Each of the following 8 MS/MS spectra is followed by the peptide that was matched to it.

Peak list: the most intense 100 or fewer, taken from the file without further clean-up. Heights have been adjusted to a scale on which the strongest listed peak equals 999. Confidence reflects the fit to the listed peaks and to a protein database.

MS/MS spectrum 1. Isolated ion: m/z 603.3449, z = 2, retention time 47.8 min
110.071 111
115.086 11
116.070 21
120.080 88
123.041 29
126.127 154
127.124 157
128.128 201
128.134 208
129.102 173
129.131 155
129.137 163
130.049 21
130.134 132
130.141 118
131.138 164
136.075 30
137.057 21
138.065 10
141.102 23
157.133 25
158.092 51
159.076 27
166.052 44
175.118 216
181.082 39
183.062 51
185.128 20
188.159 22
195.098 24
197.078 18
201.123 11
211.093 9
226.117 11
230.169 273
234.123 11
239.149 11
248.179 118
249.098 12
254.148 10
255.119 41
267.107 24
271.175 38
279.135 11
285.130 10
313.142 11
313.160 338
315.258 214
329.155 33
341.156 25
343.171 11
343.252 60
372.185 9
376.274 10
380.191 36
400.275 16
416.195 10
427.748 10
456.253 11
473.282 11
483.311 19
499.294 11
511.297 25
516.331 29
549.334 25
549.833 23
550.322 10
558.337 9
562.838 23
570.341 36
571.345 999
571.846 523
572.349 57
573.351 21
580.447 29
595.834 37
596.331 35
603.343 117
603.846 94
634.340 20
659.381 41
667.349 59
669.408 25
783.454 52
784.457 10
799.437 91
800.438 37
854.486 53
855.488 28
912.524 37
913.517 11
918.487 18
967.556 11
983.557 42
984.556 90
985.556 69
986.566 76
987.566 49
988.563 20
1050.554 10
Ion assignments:
- 175.118: y1 +R
- 473.282: y4 +NAL
- 659.381: y6 +SV
- 343.252: b1 +(+229.16)-I
- 400.275: b2 +G
- 634.340: b4 +M(+15.99)S
- 918.487: b7 +VNA
- 158.092: y1-NH3
- 271.175: y2-NH3
- 456.253: y4-NH3
- 799.437: y8-CH4SO
- 483.311: b3-CH4SO
- 570.341: b4-CH4SO
- 669.408: b5-CH4SO
- 783.454: b6-CH4SO
- 854.486: b7-CH4SO
- 315.258: a1
- 571.345: parent-CH4SO²⁺
- 603.343: parent²⁺
- 230.169: whole tag
- 126.127: reporter ion
- 127.124: reporter ion
- 128.128: reporter ion
- 128.134: reporter ion
- 129.131: reporter ion
- 129.137: reporter ion
- 130.134: reporter ion
- 130.141: reporter ion
- 131.138: reporter ion
- 571.846: parent-CH4SO²⁺+i
- 572.349: parent-CH4SO²⁺+2i
- 603.846: parent²⁺+i
- 784.457: b6-CH4SO+i
- 800.438: y8-CH4SO+i
- 855.488: b7-CH4SO+i
Candidate sequences:
* (+229.16)-IGM(+15.99)SVNALR (confidence 0.99)
Molecular formula: C48[13C]4H93N14[15N]O15S
Mass error: -4.0 ppm
Organism: Mus musculus

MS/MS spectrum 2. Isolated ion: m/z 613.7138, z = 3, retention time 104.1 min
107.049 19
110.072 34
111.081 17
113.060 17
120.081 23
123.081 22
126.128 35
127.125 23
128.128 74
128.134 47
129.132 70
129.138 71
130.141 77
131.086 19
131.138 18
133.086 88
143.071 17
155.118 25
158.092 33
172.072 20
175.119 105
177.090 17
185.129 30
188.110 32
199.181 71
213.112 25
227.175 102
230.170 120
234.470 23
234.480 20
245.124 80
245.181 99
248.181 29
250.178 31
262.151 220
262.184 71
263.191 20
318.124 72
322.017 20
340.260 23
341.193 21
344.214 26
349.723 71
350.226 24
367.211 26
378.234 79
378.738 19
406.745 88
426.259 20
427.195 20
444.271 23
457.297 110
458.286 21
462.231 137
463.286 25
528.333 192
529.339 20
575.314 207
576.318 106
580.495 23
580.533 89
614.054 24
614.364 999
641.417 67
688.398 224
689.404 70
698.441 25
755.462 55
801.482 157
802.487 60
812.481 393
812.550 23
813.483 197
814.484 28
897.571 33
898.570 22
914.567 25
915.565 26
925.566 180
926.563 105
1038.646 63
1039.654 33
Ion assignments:
- 175.119: y1 +R
- 262.151: y2 +S
- 462.231: y4 +AE
- 575.314: y5 +L
- 688.398: y6 +L
- 801.482: y7 +L
- 914.567: y8 +L
- 344.214: b1 +(+229.16)-N
- 457.297: b2 +L
- 528.333: b3 +A
- 641.417: b4 +L
- 698.441: b5 +G
- 755.462: b6 +G
- 812.481: b7 +G
- 925.566: b8 +L
- 1038.646: b9 +L
- 158.092: y1-NH3
- 245.124: y2-NH3
- 897.571: a8
- 172.072: internal-GGG
- 185.129: internal-LA
- 199.181: internal-LL-CO
- 227.175: internal-LL
- 340.260: internal-LLL
- 230.170: whole tag
- 126.128: reporter ion
- 127.125: reporter ion
- 128.128: reporter ion
- 128.134: reporter ion
- 129.132: reporter ion
- 129.138: reporter ion
- 130.141: reporter ion
- 131.138: reporter ion
- 529.339: b3+i
- 576.318: y5+i
- 689.404: y6+i
- 802.487: y7+i
- 813.483: b7+i
- 814.484: b7+2i
- 898.570: a8+i
- 915.565: y8+i
- 926.563: b8+i
- 1039.654: b9+i
Candidate sequences:
* (+229.16)-NLALGGGLLLLLAESR (confidence 0.99)
Molecular formula: C80[13C]4H148N21[15N]O23
Mass error: +0.2 ppm
Organism: Mus musculus

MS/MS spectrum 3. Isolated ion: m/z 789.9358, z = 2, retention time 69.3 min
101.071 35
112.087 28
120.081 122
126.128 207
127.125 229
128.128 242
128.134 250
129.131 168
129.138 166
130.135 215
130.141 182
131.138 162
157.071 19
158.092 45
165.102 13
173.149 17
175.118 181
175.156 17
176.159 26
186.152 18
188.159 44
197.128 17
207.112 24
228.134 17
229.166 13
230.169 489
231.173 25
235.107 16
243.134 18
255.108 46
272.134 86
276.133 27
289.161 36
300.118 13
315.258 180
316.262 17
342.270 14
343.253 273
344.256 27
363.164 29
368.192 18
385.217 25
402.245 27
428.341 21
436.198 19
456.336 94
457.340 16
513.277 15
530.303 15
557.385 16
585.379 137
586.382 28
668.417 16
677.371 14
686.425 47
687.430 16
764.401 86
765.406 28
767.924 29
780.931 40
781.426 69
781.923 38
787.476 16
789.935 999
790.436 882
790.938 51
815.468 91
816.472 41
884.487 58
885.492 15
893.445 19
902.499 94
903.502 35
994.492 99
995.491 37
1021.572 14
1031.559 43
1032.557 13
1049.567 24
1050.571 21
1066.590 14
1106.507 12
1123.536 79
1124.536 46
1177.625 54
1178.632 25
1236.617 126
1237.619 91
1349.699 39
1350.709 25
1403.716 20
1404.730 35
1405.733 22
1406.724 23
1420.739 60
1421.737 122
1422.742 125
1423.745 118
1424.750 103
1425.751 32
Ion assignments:
- 175.118: y1 +R
- 289.161: y2 +N
- 402.245: y3 +L
- 530.303: y4 +Q
- 677.371: y5 +F
- 764.401: y6 +S
- 893.445: y7 +E
- 994.492: y8 +T
- 1123.536: y9 +E
- 1236.617: y10 +L
- 343.253: b1 +(+229.16)-L
- 456.336: b2 +L
- 585.379: b3 +E
- 686.425: b4 +T
- 815.468: b5 +E
- 902.499: b6 +S
- 1049.567: b7 +F
- 1177.625: b8 +Q
- 158.092: y1-NH3
- 272.134: y2-NH3
- 385.217: y3-NH3
- 513.277: y4-NH3
- 1106.507: y9-NH3
- 668.417: b4-H2O
- 884.487: b6-H2O
- 1031.559: b7-H2O
- 315.258: a1
- 428.341: a2
- 557.385: a3
- 787.476: a5
- 1021.572: a7
- 780.931: parent-H2O²⁺
- 781.426: parent-NH3²⁺
- 789.935: parent²⁺
- 207.112: internal-SF-CO
- 228.134: internal-LN
- 235.107: internal-SF
- 243.134: internal-LE
- 276.133: internal-FQ
- 363.164: internal-SFQ
- 101.071: immonium Q
- 112.087: immonium R-NH3
- 120.081: immonium F
- 230.169: whole tag
- 126.128: reporter ion
- 127.125: reporter ion
- 128.128: reporter ion
- 128.134: reporter ion
- 129.131: reporter ion
- 129.138: reporter ion
- 130.135: reporter ion
- 130.141: reporter ion
- 131.138: reporter ion
- 231.173: whole tag+i
- 316.262: a1+i
- 344.256: b1+i
- 457.340: b2+i
- 586.382: b3+i
- 687.430: b4+i
- 765.406: y6+i
- 781.923: parent-NH3²⁺+i
- 790.436: parent²⁺+i
- 790.938: parent²⁺+2i
- 816.472: b5+i
- 885.492: b6-H2O+i
- 903.502: b6+i
- 995.491: y8+i
- 1032.557: b7-H2O+i
- 1050.571: b7+i
- 1124.536: y9+i
- 1178.632: b8+i
- 1237.619: y10+i
Candidate sequences:
* (+229.16)-LLETESFQLNR (confidence 0.99)
Molecular formula: C67[13C]4H116N17[15N]O22
Mass error: -2.9 ppm
Organism: Mus musculus

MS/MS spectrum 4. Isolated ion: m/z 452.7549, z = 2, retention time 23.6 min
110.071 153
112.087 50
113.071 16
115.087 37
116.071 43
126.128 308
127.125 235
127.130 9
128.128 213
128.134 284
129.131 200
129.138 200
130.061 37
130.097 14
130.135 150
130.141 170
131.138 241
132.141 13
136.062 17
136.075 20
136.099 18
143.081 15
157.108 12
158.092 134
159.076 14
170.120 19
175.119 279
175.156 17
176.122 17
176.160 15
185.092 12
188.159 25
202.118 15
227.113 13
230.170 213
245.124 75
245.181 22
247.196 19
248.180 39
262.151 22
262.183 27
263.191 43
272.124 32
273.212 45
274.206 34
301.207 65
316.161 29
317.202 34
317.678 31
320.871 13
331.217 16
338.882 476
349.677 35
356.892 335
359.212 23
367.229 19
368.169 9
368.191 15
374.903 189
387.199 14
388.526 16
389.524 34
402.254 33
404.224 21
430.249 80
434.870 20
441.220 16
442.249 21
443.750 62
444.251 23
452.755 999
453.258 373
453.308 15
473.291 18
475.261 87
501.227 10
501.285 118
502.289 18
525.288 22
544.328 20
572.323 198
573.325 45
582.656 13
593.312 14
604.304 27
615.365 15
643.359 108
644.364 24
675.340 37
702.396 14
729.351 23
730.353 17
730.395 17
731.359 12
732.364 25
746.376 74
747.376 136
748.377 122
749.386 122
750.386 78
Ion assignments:
- 175.119: y1 +R
- 262.151: y2 +S
- 404.224: y4 +AA
- 475.261: y5 +A
- 604.304: y6 +E
- 301.207: b1 +(+229.16)-A
- 430.249: b2 +E
- 501.285: b3 +A
- 572.323: b4 +A
- 643.359: b5 +A
- 730.395: b6 +S
- 157.108: y1-H2O
- 158.092: y1-NH3
- 245.124: y2-NH3
- 316.161: y3-NH3
- 387.199: y4-NH3
- 273.212: a1
- 402.254: a2
- 473.291: a3
- 544.328: a4
- 615.365: a5
- 702.396: a6
- 443.750: parent-H2O²⁺
- 452.755: parent²⁺
- 272.124: internal-EAA
- 112.087: immonium R-NH3
- 230.170: whole tag
- 126.128: reporter ion
- 127.125: reporter ion
- 127.130: reporter ion
- 128.128: reporter ion
- 128.134: reporter ion
- 129.131: reporter ion
- 129.138: reporter ion
- 130.135: reporter ion
- 130.141: reporter ion
- 131.138: reporter ion
- 132.141: reporter ion+i
- 176.122: y1+i
- 444.251: parent-H2O²⁺+i
- 453.258: parent²⁺+i
- 502.289: b3+i
- 573.325: b4+i
- 644.364: b5+i
Candidate sequences:
* (+229.16)-AEAAASR (confidence 0.99)
Molecular formula: C34[13C]4H66N11[15N]O13
Mass error: -2.7 ppm
Organism: Mus musculus

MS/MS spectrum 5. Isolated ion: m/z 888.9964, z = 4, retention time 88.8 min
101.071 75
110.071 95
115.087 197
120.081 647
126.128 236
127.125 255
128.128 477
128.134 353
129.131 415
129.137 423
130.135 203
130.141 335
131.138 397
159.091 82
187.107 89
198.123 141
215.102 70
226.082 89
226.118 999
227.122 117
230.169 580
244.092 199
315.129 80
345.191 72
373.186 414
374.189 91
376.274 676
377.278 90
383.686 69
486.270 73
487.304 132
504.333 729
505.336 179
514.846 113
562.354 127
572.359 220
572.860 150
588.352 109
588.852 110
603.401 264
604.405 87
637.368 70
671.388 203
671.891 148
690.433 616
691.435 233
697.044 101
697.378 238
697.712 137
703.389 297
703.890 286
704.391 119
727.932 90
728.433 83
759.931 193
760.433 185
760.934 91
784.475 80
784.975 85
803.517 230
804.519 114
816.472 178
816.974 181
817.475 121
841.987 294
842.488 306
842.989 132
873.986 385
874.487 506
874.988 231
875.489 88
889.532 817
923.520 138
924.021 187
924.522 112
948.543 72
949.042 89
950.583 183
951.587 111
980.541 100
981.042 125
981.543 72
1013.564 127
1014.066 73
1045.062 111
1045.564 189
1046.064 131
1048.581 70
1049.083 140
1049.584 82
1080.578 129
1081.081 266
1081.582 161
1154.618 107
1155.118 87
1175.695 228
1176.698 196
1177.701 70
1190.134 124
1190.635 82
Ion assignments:
- 376.274: y1 +K(+229.16)
- 504.333: y2 +Q
- 603.401: y3 +V
- 690.433: y4 +S
- 803.517: y5 +L
- 950.583: y6 +F
- 1175.695: y8 +PQ
- 588.352: y8²⁺
- 514.846: b6²⁺
- 572.359: b7²⁺ +D
- 703.389: b9²⁺ +M(+15.99)D
- 759.931: b10²⁺ +L
- 816.472: b11²⁺ +I
- 873.986: b12²⁺ +D
- 923.520: b13²⁺ +V
- 980.541: b14²⁺ +N
- 1045.062: b15²⁺ +E
- 1080.578: b16²⁺ +A
- 487.304: y2-NH3
- 637.368: b8-NH3²⁺
- 187.107: internal-SV
- 198.123: internal-PQ-CO
- 215.102: internal-DV
- 226.082: internal-NE-H2O
- 226.118: internal-PQ
- 244.092: internal-NE
- 315.129: internal-NEA
- 373.186: internal-PQF
- 486.270: internal-PQFL
- 101.071: immonium Q
- 120.081: immonium F
- 230.169: whole tag
- 126.128: reporter ion
- 127.125: reporter ion
- 128.128: reporter ion
- 128.134: reporter ion
- 129.131: reporter ion
- 129.137: reporter ion
- 130.135: reporter ion
- 130.141: reporter ion
- 131.138: reporter ion
- 227.122: internal-PQ+i
- 374.189: internal-PQF+i
- 377.278: y1+i
- 505.336: y2+i
- 572.860: b7²⁺+i
- 588.852: y8²⁺+i
- 604.405: y3+i
- 691.435: y4+i
- 703.890: b9²⁺+i
- 704.391: b9²⁺+2i
- 760.433: b10²⁺+i
- 760.934: b10²⁺+2i
- 804.519: y5+i
- 816.974: b11²⁺+i
- 817.475: b11²⁺+2i
- 874.487: b12²⁺+i
- 874.988: b12²⁺+2i
- 875.489: b12²⁺+3i
- 924.021: b13²⁺+i
- 924.522: b13²⁺+2i
- 951.587: y6+i
- 981.042: b14²⁺+i
- 981.543: b14²⁺+2i
- 1045.564: b15²⁺+i
- 1046.064: b15²⁺+2i
- 1081.081: b16²⁺+i
- 1081.582: b16²⁺+2i
- 1176.698: y8+i
- 1177.701: y8+2i
Candidate sequences:
* (+229.16)-AGLSLK(+229.16)DM(+15.99)DLIDVNEAFAPQFLSVQK(+229.16) (confidence 0.99)
Molecular formula: C152[13C]12H265N34[15N]3O47S
Mass error: +1.3 ppm
Organism: Mus musculus

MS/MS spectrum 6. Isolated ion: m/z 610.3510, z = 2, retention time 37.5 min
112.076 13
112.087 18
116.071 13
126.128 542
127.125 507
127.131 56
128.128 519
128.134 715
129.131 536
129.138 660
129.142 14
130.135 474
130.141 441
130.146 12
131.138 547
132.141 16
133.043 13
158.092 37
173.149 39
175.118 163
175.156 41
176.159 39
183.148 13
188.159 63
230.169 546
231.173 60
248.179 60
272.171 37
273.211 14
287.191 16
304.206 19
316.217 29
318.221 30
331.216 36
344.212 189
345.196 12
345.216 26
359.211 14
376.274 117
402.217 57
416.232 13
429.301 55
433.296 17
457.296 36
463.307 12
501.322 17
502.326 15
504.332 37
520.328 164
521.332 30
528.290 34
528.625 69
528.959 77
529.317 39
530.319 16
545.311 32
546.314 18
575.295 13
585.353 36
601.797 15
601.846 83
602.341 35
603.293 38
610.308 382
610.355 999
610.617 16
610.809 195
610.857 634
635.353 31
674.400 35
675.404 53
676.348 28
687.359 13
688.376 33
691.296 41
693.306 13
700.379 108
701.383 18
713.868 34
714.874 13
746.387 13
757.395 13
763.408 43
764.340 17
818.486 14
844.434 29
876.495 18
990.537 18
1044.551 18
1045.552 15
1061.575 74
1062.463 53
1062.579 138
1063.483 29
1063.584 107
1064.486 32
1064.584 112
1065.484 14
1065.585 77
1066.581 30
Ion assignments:
- 376.274: y1 +K(+229.16)
- 463.307: y2 +S
- 520.328: y3 +G
- 635.353: y4 +D
- 763.408: y5 +Q
- 876.495: y6 +I
- 344.212: b1 +(+229.16)-N
- 457.296: b2 +I
- 585.353: b3 +Q
- 700.379: b4 +D
- 757.395: b5 +G
- 844.434: b6 +S
- 746.387: y5-NH3
- 316.217: a1
- 429.301: a2
- 601.846: parent-NH3²⁺
- 610.355: parent²⁺
- 230.169: whole tag
- 126.128: reporter ion
- 127.125: reporter ion
- 127.131: reporter ion
- 128.128: reporter ion
- 128.134: reporter ion
- 129.131: reporter ion
- 129.138: reporter ion
- 129.142: reporter ion
- 130.135: reporter ion
- 130.141: reporter ion
- 130.146: reporter ion
- 131.138: reporter ion
- 132.141: reporter ion+i
- 231.173: whole tag+i
- 345.216: b1+i
- 521.332: y3+i
- 610.857: parent²⁺+i
- 701.383: b4+i
Candidate sequences:
* (+229.16)-NIQDGSK(+229.16) (confidence 0.99)
Molecular formula: C46[13C]8H92N12[15N]2O17
Mass error: -8.1 ppm
Organism: Mus musculus

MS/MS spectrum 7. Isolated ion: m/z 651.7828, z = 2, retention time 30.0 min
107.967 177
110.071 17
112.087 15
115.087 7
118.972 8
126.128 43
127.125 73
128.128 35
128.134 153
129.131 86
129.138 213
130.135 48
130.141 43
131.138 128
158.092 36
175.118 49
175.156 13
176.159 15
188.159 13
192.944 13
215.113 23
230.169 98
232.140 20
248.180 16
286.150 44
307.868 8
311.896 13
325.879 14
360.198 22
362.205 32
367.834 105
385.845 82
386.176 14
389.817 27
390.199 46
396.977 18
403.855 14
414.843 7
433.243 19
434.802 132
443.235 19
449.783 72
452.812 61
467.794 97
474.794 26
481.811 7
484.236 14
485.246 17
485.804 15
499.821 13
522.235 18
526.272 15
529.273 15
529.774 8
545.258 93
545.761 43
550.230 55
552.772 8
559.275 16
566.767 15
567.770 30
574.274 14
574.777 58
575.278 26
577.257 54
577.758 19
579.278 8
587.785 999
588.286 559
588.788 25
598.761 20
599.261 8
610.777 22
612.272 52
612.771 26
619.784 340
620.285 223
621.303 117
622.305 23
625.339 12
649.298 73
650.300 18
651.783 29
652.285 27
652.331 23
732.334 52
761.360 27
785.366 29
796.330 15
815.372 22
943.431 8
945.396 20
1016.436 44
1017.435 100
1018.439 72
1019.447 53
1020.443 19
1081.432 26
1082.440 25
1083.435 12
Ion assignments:
- 175.118: y1 +R
- 232.140: y2 +G
- 360.198: y3 +Q
- 390.199: b1 +(+229.16)-C(+57.02)
- 550.230: b2 +C(+57.02)
- 649.298: b3 +V
- 796.330: b4 +M(+15.99)
- 158.092: y1-NH3
- 215.113: y2-NH3
- 443.235: y4-CH4SO
- 732.334: b4-CH4SO
- 362.205: a1
- 522.235: a2
- 621.303: a3
- 619.784: parent-CH4SO²⁺
- 651.783: parent²⁺
- 112.087: immonium R-NH3
- 230.169: whole tag
- 126.128: reporter ion
- 127.125: reporter ion
- 128.128: reporter ion
- 128.134: reporter ion
- 129.131: reporter ion
- 129.138: reporter ion
- 130.135: reporter ion
- 130.141: reporter ion
- 131.138: reporter ion
- 620.285: parent-CH4SO²⁺+i
- 622.305: a3+i
- 650.300: b3+i
- 652.285: parent²⁺+i
Candidate sequences:
* (+229.16)-C(+57.02)C(+57.02)VM(+15.99)M(+15.99)QGR (confidence 0.90)
Molecular formula: C46[13C]4H88N15[15N]O16S4
Mass error: -3.2 ppm

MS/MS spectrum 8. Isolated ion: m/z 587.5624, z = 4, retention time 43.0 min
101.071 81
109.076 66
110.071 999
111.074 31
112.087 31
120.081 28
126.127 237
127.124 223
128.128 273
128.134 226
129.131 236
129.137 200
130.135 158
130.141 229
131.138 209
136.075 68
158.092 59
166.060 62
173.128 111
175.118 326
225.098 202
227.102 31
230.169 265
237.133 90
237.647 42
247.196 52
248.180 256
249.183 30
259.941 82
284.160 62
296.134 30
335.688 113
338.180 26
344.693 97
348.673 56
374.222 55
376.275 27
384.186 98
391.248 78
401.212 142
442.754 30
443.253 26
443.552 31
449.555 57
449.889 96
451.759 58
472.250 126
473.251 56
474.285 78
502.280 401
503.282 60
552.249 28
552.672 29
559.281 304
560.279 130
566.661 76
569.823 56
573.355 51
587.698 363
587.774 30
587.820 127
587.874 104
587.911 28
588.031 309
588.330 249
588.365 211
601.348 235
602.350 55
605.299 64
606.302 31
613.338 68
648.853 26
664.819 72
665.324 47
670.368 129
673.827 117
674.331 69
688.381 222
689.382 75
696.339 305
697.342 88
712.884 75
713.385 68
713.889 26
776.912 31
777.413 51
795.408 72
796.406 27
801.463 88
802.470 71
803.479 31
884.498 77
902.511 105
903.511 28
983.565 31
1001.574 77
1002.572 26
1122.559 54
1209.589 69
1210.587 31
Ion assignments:
- 175.118: y1 +R
- 401.212: y3 +PE
- 472.250: y4 +A
- 559.281: y5 +S
- 696.339: y6 +H
- 348.673: y6²⁺
- 795.408: y7 +V
- 1122.559: y10 +AQQ
- 1209.589: y11 +S
- 605.299: y11²⁺
- 673.827: y12²⁺ +H
- 449.555: y12³⁺
- 374.222: b2 +(+229.16)-SG
- 502.280: b3 +Q
- 601.348: b4 +V
- 688.381: b5 +S
- 801.463: b6 +L
- 902.511: b7 +T
- 1001.574: b8 +V
- 569.823: b9²⁺ +H
- 613.338: b10²⁺ +S
- 648.853: b11²⁺ +A
- 712.884: b12²⁺ +Q
- 776.912: b13²⁺ +Q
- 158.092: y1-NH3
- 384.186: y3-NH3
- 664.819: y12-H2O²⁺
- 670.368: b5-H2O
- 884.498: b7-H2O
- 983.565: b8-H2O
- 474.285: a3
- 573.355: a4
- 225.098: internal-HS
- 227.102: internal-PE
- 237.133: internal-VH
- 296.134: internal-HSA
- 338.180: internal-TVH
- 101.071: immonium Q
- 110.071: immonium H
- 112.087: immonium R-NH3
- 230.169: whole tag
- 126.127: reporter ion
- 127.124: reporter ion
- 128.128: reporter ion
- 128.134: reporter ion
- 129.131: reporter ion
- 129.137: reporter ion
- 130.135: reporter ion
- 130.141: reporter ion
- 131.138: reporter ion
- 111.074: immonium H+i
- 473.251: y4+i
- 503.282: b3+i
- 602.350: b4+i
- 665.324: y12-H2O²⁺+i
- 674.331: y12²⁺+i
- 689.382: b5+i
- 697.342: y6+i
- 713.385: b12²⁺+i
- 713.889: b12²⁺+2i
- 777.413: b13²⁺+i
- 796.406: y7+i
- 802.470: b6+i
- 803.479: b6+2i
- 903.511: b7+i
- 1002.572: b8+i
- 1210.587: y11+i
Candidate sequences:
* (+229.16)-SGQVSLTVHSAQQVHSAPER (confidence 0.99)
Molecular formula: C96[13C]4H164N31[15N]O33
Mass error: -1.6 ppm

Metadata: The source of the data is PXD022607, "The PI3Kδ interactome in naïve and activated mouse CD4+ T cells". The sample under study is from Mus musculus. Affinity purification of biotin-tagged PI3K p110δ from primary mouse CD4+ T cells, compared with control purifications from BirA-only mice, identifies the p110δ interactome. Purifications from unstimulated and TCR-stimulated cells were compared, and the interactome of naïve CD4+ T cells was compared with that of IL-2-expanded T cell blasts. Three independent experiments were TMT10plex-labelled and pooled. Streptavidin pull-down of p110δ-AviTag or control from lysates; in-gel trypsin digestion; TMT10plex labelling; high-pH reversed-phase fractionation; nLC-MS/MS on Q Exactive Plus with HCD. The sample: material: CD4+ T cell blasts; extract: streptavidin affinity purification; mixed: p110δ-AviTag vs control pull-down, unstimulated vs TCR-stimulated. Digestion of the proteins employed trypsin. How were the spectra acquired? On Q Exactive Plus, using HCD.